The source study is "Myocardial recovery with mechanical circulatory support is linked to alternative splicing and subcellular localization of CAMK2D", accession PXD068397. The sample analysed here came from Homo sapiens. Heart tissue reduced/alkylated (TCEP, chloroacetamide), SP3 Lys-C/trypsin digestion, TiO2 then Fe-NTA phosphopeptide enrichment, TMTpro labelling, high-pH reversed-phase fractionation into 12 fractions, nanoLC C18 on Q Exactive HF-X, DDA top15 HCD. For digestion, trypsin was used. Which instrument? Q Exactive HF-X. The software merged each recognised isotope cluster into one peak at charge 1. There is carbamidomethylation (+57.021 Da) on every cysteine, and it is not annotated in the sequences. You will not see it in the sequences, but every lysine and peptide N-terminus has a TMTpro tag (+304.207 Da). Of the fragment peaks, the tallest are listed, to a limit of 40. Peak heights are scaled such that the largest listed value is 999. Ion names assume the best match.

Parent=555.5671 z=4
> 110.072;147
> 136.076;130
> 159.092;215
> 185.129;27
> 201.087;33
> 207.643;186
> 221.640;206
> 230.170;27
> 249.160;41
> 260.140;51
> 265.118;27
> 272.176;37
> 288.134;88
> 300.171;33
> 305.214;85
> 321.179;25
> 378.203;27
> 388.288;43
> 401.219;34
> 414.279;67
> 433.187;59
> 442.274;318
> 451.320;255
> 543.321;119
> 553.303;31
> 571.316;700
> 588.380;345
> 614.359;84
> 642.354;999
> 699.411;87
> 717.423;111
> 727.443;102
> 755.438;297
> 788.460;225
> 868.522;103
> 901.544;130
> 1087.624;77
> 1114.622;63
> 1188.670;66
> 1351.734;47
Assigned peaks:
- y1 +K, 451.320
- y2 +H, 588.380
- y3 +E, 717.423
- y4 +A, 788.460
- y5 +L, 901.544
- y6 +W, 1087.624
- y7 +T, 1188.670
- y8 +Y, 1351.734
- b1 +H, 442.274
- b1++, 221.640
- b2 +E, 571.316
- b3 +A, 642.354
- b4 +L, 755.438
- b5 +L, 868.522
- y3-H2O, 699.411
- b2-H2O, 553.303
- b7-H2O, 1114.622
- a1, 414.279
- a2, 543.321
- a3, 614.359
- a4, 727.443
- internal AL, 185.129
- internal EA, 201.087
- internal TW-CO, 260.140
- internal YT, 265.118
- internal WL-CO, 272.176
- internal TW, 288.134
- internal WL, 300.171
- internal LYT, 378.203
- internal TWL, 401.219
- imm H, 110.072
- imm Y, 136.076
- imm W, 159.092
- tag ion, 305.214
First choice: HEALLYTWLAEHK
Posterior probability: 99%
Calculated mass: 2218.2396 Da
Precursor error: -0.1 ppm
Matched intensity: 93%
Bond coverage: 12 of 12
Source protein: Cytoplasmic dynein 1 heavy chain 1 (DYNC1H1, Q14204)
Protein positions: 2577-2589
Taxon: Homo sapiens